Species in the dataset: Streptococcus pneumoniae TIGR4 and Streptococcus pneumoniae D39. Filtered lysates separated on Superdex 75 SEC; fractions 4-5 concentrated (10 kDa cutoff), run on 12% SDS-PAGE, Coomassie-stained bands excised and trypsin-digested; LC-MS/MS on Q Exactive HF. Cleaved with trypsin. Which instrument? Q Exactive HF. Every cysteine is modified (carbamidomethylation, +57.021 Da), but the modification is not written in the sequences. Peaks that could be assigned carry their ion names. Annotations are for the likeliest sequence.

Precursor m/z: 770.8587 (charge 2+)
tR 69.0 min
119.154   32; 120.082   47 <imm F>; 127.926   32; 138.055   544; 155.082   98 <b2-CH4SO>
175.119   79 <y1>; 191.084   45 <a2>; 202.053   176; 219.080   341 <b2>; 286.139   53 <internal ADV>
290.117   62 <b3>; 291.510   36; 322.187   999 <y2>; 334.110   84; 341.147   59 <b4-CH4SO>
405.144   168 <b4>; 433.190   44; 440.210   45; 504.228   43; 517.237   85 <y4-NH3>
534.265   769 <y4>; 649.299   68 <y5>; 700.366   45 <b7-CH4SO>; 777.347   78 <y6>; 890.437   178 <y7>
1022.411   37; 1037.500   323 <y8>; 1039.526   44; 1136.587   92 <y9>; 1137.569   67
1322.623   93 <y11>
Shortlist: {"AM(ox)ADVFLQDPDFR": 0.99}
PTMs: oxidation on M2
Chemical formula: C68H101N17O22S
Error: +0.0 ppm
Intensity explained: 76%
Backbone bonds with an ion: 10 of 12
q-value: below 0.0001
Protein match: Serine hydroxymethyltransferase (glyA, Q04KR0)
Residues: 296-308
Order taken from the database: A1-M2, P10-D11